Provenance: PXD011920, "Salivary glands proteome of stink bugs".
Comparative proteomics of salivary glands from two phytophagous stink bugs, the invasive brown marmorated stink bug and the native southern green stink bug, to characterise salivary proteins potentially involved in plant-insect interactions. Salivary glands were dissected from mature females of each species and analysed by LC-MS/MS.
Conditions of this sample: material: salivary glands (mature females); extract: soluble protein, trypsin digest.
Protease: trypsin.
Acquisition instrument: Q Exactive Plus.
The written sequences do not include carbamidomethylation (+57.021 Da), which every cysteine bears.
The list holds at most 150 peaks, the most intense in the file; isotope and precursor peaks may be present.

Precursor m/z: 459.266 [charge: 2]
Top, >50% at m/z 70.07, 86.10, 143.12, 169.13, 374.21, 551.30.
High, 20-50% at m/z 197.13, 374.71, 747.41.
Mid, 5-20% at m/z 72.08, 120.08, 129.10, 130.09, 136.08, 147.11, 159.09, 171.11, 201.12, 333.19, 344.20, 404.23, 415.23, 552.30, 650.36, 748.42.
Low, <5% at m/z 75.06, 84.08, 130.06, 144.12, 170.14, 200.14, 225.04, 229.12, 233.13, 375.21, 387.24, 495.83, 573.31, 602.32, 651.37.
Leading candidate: GIPVFAWK
Est. probability: 0.99
Modifications: none; Backbone bonds with an ion: 6 of 7; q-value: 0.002; Neutral mass: 916.517 Da
Peak assignments: 143.12 a2, 374.21 y6(2+), 70.07 imm(P), 86.10 imm(L/I), 551.30 y4, 169.13 int. PV-CO, 374.71 y6(2+) iso1, 747.41 y6, 197.13 int. PV, 650.36 y5, 147.11 y1, 415.23 int. PVFA, 129.10 y1-H2O, 171.11 b2, 333.19 y2, 72.08 imm(V), 120.08 imm(F), 552.30 y4 iso1, 404.23 y3, 159.09 imm(W), 748.42 y6 iso1, 344.20 int. PVF, 130.09 y1-NH3, 84.08 imm(K-NH3), 375.21 y6(2+) iso2, 651.37 y5 iso1, 170.14 int. PV-CO iso1, 144.12 a2 iso1